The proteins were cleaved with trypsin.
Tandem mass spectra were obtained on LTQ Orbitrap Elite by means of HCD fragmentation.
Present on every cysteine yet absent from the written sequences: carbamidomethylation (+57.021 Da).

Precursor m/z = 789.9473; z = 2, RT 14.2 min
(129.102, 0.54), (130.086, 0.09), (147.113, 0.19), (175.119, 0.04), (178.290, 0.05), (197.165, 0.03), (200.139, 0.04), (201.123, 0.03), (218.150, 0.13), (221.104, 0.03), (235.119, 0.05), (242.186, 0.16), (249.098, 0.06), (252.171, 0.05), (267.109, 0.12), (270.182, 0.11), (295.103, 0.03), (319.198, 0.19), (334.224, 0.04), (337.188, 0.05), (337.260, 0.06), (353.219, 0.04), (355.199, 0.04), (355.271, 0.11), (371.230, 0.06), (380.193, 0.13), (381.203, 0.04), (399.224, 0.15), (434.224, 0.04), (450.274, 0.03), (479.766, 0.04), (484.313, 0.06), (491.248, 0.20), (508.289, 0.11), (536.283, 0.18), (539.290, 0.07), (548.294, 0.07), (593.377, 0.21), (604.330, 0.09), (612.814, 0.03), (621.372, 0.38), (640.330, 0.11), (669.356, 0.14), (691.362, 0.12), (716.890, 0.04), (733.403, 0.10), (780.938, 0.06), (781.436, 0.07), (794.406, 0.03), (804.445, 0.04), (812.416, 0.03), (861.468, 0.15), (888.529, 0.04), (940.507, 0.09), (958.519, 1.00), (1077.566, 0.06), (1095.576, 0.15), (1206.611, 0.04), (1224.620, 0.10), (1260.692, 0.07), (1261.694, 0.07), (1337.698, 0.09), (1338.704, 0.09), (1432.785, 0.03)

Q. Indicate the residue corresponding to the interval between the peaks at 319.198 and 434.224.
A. Between the peaks lies a gap of 115.026, matching aspartate (D), for which the residue mass is 115.027.

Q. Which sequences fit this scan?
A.
1) IKIEHPGLSIGDTAK, 99%

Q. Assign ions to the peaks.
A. 958.519 [y10], 129.102 [y1-H2O], 621.372 [b5], 593.377 [a5], 491.248 [y5], 147.113 [y1], 319.198 [y3], 242.186 [b2], 1095.576 [y11], 861.468 [y9], 669.356 [y13^2+], 218.150 [y2], 380.193 [int(IEH)], 691.362 [y7], 267.109 [int(EH)], 508.289 [int(KIEH)], 355.271 [b3], 1224.620 [y12], 733.403 [y14^2+], 604.330 [y6], 130.086 [y1-NH3], 940.507 [y10-H2O], 1338.704 [y13 iso1], 1337.698 [y13], 539.290 [y11-H2O^2+], 548.294 [y11^2+], 781.436 [p-NH3^2+], 1261.694 [b12 iso1], 1260.692 [b12], 484.313 [b4], 371.230 [int(KIE)], 1077.566 [y11-H2O], 249.098 [int(EH-H2O)], 337.260 [b3-H2O], 780.938 [p-H2O^2+], 235.119 [int(HP)], 434.224 [y4], 888.529 [b8], 1206.611 [y12-H2O], 200.139 [y2-H2O], 353.219 [int(KIE-H2O)], 355.199 [int(PGLS)], 716.890 [b14^2+], 804.445 [y8], 479.766 [y10^2+], 1432.785 [b14], 201.123 [y2-NH3], 612.814 [y12^2+]